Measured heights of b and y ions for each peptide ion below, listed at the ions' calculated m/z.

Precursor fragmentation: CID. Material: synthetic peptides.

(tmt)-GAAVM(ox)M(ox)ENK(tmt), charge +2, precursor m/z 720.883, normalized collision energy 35
(429.266 | 50) b3
(490.319 | 100) y2
(528.334 | 100) b4
(675.370 | 50) b5

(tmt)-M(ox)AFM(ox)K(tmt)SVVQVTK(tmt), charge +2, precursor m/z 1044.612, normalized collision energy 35
(376.276 | 65) y1
(377.206 | 12) b1
(448.243 | 8) b2
(477.323 | 98) y2
(576.392 | 47) y3
(595.311 | 19) b3
(643.356 | 1) b7 2+
(673.942 | 12) y8 2+
(692.890 | 16) b8 2+
(704.450 | 100) y4
(742.347 | 13) b4
(747.460 | 13) y9 2+
(756.920 | 15) b9 2+
(803.519 | 75) y5
(806.454 | 29) b10 2+
(820.994 | 10) y10 2+
(856.513 | 64) y11 2+
(902.587 | 39) y6
(989.619 | 66) y7
(1099.604 | 20) b5
(1186.636 | 11) b6
(1285.705 | 41) b7
(1346.877 | 16) y8
(1384.773 | 53) b8
(1493.913 | 18) y9
(1512.832 | 36) b9
(1611.900 | 47) b10
(1640.981 | 17) y10
(1712.018 | 27) y11
(1712.948 | 53) b11

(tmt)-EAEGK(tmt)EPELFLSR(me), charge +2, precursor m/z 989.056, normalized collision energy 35
(359.213 | 11) b1
(389.251 | 2) y3
(430.250 | 9) b2
(536.319 | 6) y4
(551.811 | 9) b6 2+
(559.292 | 26) b3
(600.337 | 5) b7 2+
(616.314 | 6) b4
(649.403 | 35) y5
(664.859 | 25) b8 2+
(681.403 | 6) y9 2+
(709.914 | 70) y10 2+
(721.401 | 27) b9 2+
(774.435 | 7) y11 2+
(778.446 | 2) y6
(794.935 | 40) b10 2+
(809.954 | 85) y12 2+
(851.477 | 35) b11 2+
(875.499 | 100) y7
(894.993 | 33) b12 2+
(973.572 | 34) b5
(1004.541 | 15) y8
(1102.615 | 79) b6
(1199.667 | 2) b7
(1328.710 | 28) b8
(1361.799 | 4) y9
(1418.820 | 30) y10
(1441.794 | 8) b9
(1547.863 | 6) y11
(1588.862 | 5) b10
(1618.900 | 13) y12
(1701.946 | 5) b11
(1788.978 | 14) b12

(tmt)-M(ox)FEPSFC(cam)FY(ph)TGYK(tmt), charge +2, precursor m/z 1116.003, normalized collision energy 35
(376.276 | 28) y1
(377.206 | 8) b1
(524.274 | 5) b2
(539.339 | 4) y2
(544.257 | 2) y6 2+
(596.361 | 10) y3
(653.317 | 52) b3
(697.408 | 10) y4
(741.322 | 1) y9 2+
(750.369 | 2) b4
(789.849 | 4) y10 2+
(837.401 | 7) b5
(854.370 | 2) y11 2+
(927.904 | 5) y12 2+
(940.438 | 10) y5
(984.470 | 17) b6
(1087.506 | 27) y6
(1144.500 | 3) b7
(1247.537 | 11) y7
(1291.569 | 6) b8
(1394.605 | 10) y8
(1481.637 | 14) y9
(1534.599 | 4) b9
(1578.690 | 100) y10
(1635.646 | 2) b10
(1692.668 | 3) b11
(1707.733 | 3) y11
(1854.801 | 9) y12
(1855.731 | 16) b12

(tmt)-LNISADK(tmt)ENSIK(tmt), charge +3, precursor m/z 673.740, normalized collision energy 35
(343.254 | 8) b1
(376.276 | 14) y1
(457.297 | 9) b2
(489.360 | 7) y2
(570.381 | 6) b3
(576.392 | 5) y3
(588.871 | 100) y6 2+
(600.871 | 8) b7 2+
(646.385 | 1) y7 2+
(657.413 | 8) b4
(665.393 | 14) b8 2+
(681.903 | 4) y8 2+
(690.435 | 12) y4
(722.414 | 10) b9 2+
(725.419 | 21) y9 2+
(728.450 | 4) b5
(765.930 | 9) b10 2+
(781.961 | 7) y10 2+
(819.477 | 3) y5
(822.472 | 1) b11 2+
(838.983 | 36) y11 2+
(843.477 | 52) b6
(1329.778 | 1) b8

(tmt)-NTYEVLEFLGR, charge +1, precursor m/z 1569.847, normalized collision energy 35
(445.261 | 1) b2
(492.293 | 12) y4
(608.324 | 11) b3
(621.336 | 3) y5
(734.420 | 4) y6
(737.367 | 54) b4
(833.488 | 35) y7
(836.435 | 56) b5
(949.519 | 53) b6
(962.531 | 4) y8
(1078.562 | 100) b7
(1125.594 | 8) y9
(1225.630 | 79) b8
(1226.642 | 16) y10
(1338.714 | 40) b9
(1395.736 | 39) b10

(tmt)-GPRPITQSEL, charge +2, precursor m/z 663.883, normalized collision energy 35
(287.192 | 2) b1
(375.745 | 2) b5 2+
(426.269 | 3) b6 2+
(476.235 | 6) y4
(490.298 | 12) b7 2+
(533.814 | 11) b8 2+
(540.346 | 6) b3
(577.283 | 2) y5
(598.335 | 100) b9 2+
(750.482 | 5) b5
(787.420 | 4) y7
(851.530 | 3) b6
(979.589 | 7) b7
(1040.573 | 4) y9
(1066.621 | 4) b8
(1195.663 | 2) b9

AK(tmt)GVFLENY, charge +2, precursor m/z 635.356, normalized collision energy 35
(182.081 | 2) y1
(293.200 | 2) b4 2+
(296.124 | 18) y2
(366.734 | 1) b5 2+
(423.276 | 5) b6 2+
(425.167 | 7) y3
(429.302 | 11) b2
(486.324 | 4) b3
(487.797 | 24) b7 2+
(538.251 | 13) y4
(544.819 | 100) b8 2+
(585.392 | 26) b4
(685.319 | 13) y5
(732.461 | 21) b5
(841.409 | 5) y7
(845.545 | 36) b6
(974.587 | 56) b7